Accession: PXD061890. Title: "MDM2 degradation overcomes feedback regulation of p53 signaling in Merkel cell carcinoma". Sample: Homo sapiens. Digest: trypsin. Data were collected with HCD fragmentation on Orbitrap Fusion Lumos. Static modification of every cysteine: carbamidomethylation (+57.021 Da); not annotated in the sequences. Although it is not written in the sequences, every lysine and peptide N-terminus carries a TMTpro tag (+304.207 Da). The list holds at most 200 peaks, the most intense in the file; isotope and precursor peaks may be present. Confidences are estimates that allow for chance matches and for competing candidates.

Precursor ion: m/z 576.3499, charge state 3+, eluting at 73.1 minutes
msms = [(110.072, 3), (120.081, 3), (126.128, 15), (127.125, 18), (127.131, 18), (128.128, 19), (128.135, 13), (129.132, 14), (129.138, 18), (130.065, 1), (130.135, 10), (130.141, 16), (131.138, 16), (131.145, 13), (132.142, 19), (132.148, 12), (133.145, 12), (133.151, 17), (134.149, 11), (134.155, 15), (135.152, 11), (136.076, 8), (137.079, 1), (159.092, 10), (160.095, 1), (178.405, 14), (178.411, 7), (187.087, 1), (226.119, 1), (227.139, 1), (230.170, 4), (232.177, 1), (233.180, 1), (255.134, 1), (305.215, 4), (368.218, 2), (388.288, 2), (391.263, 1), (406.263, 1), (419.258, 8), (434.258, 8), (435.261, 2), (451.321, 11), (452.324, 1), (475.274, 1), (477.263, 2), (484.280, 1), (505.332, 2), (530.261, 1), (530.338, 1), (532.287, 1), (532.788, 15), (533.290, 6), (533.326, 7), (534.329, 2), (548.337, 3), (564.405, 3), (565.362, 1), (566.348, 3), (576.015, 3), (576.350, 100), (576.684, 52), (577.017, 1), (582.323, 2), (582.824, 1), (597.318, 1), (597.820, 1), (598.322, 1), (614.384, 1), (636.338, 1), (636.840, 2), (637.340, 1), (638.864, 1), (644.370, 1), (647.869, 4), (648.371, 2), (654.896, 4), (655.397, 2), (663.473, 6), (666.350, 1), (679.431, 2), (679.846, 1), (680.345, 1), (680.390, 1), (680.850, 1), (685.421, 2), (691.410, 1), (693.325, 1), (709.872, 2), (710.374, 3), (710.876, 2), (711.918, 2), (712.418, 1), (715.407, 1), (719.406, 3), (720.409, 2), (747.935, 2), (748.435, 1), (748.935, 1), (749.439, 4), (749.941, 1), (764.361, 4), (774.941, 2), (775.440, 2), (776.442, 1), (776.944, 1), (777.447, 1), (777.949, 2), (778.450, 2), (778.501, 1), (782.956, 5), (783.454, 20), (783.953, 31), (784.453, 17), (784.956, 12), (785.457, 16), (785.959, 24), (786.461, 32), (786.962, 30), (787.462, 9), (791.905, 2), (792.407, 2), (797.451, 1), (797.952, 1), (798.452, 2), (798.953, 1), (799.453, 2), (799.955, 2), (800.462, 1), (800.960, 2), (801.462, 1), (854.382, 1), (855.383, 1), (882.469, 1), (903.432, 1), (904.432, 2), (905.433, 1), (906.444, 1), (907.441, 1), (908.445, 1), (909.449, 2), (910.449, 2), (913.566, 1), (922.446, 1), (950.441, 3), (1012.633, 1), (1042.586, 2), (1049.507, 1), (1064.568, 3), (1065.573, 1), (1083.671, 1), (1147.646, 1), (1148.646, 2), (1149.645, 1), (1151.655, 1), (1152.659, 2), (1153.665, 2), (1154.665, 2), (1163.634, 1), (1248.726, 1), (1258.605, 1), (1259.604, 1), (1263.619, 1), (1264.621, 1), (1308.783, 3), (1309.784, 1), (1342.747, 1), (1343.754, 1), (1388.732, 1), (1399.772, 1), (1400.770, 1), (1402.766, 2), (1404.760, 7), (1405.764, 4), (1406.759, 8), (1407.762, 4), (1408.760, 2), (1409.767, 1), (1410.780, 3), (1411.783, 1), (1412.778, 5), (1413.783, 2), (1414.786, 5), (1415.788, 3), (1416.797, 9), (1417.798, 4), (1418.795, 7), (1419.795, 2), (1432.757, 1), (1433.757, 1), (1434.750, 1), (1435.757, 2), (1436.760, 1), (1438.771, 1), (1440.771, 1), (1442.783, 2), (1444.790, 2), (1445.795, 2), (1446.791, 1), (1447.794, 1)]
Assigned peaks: y(1) 451.321, y(2) 564.405, y(3) 663.473, y(5) 913.566, y(6) 1012.633, y(7) 1083.671, y(9) 1308.783, y(9)(2+) 654.896, b(1) 419.258, b(3) 644.370, b(4) 715.407, b(7) 1064.568, b(8) 1163.634, y(4)-NH3 783.454, b(5)-NH3 797.451, a(1) 391.263, precursor(3+) 576.350, whole tag 305.215, reporter ion 126.128, reporter ion 127.125, reporter ion 127.131, reporter ion 128.128, reporter ion 128.135, reporter ion 129.132, reporter ion 129.138, reporter ion 130.135, reporter ion 130.141, reporter ion 131.138, reporter ion 131.145, reporter ion 132.142, reporter ion 132.148, reporter ion 133.145, reporter ion 133.151, reporter ion 134.149, reporter ion 134.155, reporter ion 135.152, y(1)+i 452.324, precursor(3+)+i 576.684, precursor(3+)+2i 577.017, y(9)(2+)+i 655.397, y(4)-NH3+i 784.453, y(4)-NH3+2i 785.457, b(7)+i 1065.573, y(9)+i 1309.784
Interpretation: NPQAVLDVLK with a sodium ion in place of a proton (+21.982 Da) (unlocalised)
Estimated confidence: 90%
Other candidates: -